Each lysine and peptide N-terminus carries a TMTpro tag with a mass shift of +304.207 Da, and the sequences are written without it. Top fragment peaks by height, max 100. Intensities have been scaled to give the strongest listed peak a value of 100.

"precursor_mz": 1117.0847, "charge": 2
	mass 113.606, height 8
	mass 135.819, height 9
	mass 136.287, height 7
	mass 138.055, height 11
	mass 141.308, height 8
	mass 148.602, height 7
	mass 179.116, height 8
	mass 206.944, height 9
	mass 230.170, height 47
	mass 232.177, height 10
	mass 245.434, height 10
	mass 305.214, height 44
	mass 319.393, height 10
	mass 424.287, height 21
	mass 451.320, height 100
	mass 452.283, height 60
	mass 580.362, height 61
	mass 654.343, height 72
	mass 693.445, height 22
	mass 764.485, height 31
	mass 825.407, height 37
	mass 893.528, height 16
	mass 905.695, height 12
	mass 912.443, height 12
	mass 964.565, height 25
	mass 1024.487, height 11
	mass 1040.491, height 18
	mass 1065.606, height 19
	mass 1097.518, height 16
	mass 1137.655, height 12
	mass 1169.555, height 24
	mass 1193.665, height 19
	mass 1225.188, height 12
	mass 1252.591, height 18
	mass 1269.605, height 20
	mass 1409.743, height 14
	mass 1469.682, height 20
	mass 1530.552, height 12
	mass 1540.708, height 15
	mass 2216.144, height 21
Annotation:
451.32: y1+
580.36: y2+
693.45: y3+
764.49: y4+
893.53: y5+
964.57: y6+
1065.61: y7+
1193.67: y9+
452.28: b1+
654.34: b3+
825.41: b5+
912.44: b6+
1040.49: b7+
1097.52: b8+
1269.61: b10+
1469.68: b12+
1540.71: b13+
1252.59: b10-NH3+
424.29: a1+
305.21: tag ion
Suggested sequence: FSDGNSQGATAEAIEK
Confidence: 0.99
PTMs: only the fixed ones
Precursor error: +1.3 ppm
Intensity explained: 71%
Backbone bonds with an ion: 13 of 15
From protein: Collagen alpha-1(VI) chain (Col6a1, Q04857)
Precursor neutral mass: 2232.155 Da
Peptide ends: one end was not made by the enzyme

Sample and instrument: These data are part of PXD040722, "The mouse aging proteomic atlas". Sample organism: Mus musculus. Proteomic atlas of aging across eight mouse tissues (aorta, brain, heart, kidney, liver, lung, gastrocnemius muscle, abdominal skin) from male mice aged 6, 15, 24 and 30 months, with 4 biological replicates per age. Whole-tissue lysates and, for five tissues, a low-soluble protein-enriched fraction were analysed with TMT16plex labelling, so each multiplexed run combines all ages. Sample details: strain: C57BL/6J; genotype: wild type; mixed in run: ages 6, 15, 24 and 30 months. Proteolysis: trypsin. Data acquired on Orbitrap Fusion Lumos.